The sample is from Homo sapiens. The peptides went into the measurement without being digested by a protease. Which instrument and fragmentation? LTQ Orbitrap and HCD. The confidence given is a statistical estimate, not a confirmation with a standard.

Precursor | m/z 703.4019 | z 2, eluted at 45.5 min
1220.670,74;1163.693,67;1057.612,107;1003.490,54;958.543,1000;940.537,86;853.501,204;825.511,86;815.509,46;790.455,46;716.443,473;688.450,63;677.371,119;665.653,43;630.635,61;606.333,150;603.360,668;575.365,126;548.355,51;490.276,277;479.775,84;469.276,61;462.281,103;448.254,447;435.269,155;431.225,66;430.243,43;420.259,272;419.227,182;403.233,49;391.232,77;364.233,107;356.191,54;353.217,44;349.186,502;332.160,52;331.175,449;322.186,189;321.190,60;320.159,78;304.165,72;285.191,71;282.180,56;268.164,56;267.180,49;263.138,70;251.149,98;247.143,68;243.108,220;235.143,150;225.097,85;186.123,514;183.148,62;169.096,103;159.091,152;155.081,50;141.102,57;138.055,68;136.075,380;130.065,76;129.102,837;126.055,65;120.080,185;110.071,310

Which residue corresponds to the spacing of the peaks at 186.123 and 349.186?
The step is 163.063; tyrosine (Y) has residue mass 163.063 and matches it.

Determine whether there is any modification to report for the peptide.
No, nothing to report.

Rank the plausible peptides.
GKYVPAIAHLIHS - secure

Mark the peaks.
110.071 (Imm-H), 136.075 (Imm-Y), 169.096 (b2-17), 186.123 (b2), 225.097 (y2-18), 235.143 (YV-28 internal), 243.108 (y2), 251.149 (HL internal), 263.138 (YV internal), 268.164 (VPA internal), 282.180 (PAI internal), 321.190 (a3), 322.186 (IAH internal), 331.175 (b3-18), 332.160 (b3-17), 349.186 (b3), 353.217 (PAIA internal), 356.191 (y3), 364.233 (HLI internal), 391.232 (KYV internal), 420.259 (a4), 430.243 (b4-18), 431.225 (b4-17), 435.269 (IAHL internal), 448.254 (b4), 469.276 (y4), 479.775 (y9(2+)), 490.276 (PAIAH internal), 603.360 (PAIAHL internal), 606.333 (y5), 677.371 (y6), 790.455 (y7), 940.537 (y9-18), 958.543 (y9), 1057.612 (y10), 1163.693 (b11), 1220.670 (y11)